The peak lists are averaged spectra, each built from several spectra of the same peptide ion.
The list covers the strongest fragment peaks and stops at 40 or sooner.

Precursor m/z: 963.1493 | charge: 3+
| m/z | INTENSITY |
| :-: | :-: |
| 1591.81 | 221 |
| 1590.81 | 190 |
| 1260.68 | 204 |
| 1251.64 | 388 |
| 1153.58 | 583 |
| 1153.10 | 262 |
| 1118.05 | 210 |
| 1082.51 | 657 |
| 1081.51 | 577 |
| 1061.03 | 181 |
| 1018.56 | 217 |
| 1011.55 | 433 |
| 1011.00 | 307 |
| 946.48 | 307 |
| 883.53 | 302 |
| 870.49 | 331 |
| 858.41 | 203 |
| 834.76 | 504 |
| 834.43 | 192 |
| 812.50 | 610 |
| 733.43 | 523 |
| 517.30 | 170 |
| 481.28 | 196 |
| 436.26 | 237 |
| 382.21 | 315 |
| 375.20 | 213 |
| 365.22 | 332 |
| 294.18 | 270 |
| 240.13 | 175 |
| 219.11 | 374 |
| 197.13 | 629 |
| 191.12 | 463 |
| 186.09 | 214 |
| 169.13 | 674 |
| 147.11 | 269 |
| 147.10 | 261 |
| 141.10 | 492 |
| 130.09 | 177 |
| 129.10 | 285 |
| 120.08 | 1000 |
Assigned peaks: 147.11 = y(1), 294.18 = y(2), 365.22 = y(3), 733.43 = y(7), 870.49 = y(8), 219.11 = b(2), 129.10 = y(1)-H2O, 130.09 = y(1)-NH3, 191.12 = a(2), 436.26 = int PAPVA, 120.08 = immonium F
Potential peptides: {"AFPAPVAN(deam)VESDVGC(cam)LELFHGPTLAFK": "high"}
Protein: Threonine synthase (thrC, P00934)
Protein positions: 81-107
Organism: Escherichia coli
Order not fixed by the main ion series: A1-F2, P3-F19, G21-L24

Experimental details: Sample from Escherichia coli. The experiment used HCD for fragmentation.